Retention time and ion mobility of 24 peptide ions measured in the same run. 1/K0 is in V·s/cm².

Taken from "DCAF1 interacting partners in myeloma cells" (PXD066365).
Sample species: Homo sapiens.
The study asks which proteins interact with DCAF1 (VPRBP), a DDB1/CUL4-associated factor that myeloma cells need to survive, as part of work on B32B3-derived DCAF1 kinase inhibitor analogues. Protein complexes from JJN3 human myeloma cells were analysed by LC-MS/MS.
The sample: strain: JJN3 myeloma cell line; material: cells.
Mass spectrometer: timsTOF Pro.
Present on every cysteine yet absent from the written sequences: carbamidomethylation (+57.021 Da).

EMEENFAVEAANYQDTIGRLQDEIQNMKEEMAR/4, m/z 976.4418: 110.0 min, 1/K0 1.043
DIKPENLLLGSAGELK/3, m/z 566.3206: 89.8 min, 1/K0 0.869
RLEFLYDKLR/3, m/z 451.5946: 67.0 min, 1/K0 0.778
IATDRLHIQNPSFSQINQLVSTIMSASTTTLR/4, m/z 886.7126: 113.1 min, 1/K0 0.976
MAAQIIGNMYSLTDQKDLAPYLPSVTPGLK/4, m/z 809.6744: 106.9 min, 1/K0 1.024
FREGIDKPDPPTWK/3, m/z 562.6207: 54.9 min, 1/K0 0.840
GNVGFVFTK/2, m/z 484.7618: 63.4 min, 1/K0 0.822
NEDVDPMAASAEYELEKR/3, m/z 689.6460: 74.7 min, 1/K0 0.980
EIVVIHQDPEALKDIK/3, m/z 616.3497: 67.0 min, 1/K0 0.876
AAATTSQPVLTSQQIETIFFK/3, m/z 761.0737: 104.0 min, 1/K0 0.960
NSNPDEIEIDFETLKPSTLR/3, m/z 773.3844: 93.8 min, 1/K0 0.988
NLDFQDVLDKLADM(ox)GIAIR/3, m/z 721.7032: 110.7 min, 1/K0 0.876
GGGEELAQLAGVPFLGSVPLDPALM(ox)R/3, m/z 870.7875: 112.1 min, 1/K0 0.966
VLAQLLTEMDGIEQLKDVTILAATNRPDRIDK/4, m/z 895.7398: 108.5 min, 1/K0 1.074
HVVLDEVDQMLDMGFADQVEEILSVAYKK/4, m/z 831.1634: 118.3 min, 1/K0 1.014
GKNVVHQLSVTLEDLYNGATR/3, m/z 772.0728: 97.1 min, 1/K0 0.931
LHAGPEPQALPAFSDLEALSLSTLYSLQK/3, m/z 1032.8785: 115.2 min, 1/K0 1.063
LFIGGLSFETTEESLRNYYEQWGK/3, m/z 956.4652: 109.6 min, 1/K0 1.041
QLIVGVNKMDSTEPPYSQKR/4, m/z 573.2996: 59.6 min, 1/K0 0.859
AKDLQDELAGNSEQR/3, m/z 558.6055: 46.1 min, 1/K0 0.792
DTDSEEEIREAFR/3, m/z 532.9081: 64.7 min, 1/K0 0.810
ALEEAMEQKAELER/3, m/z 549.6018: 56.9 min, 1/K0 0.826
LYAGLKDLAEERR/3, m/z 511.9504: 55.2 min, 1/K0 0.820
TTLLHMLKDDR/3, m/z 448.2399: 54.3 min, 1/K0 0.793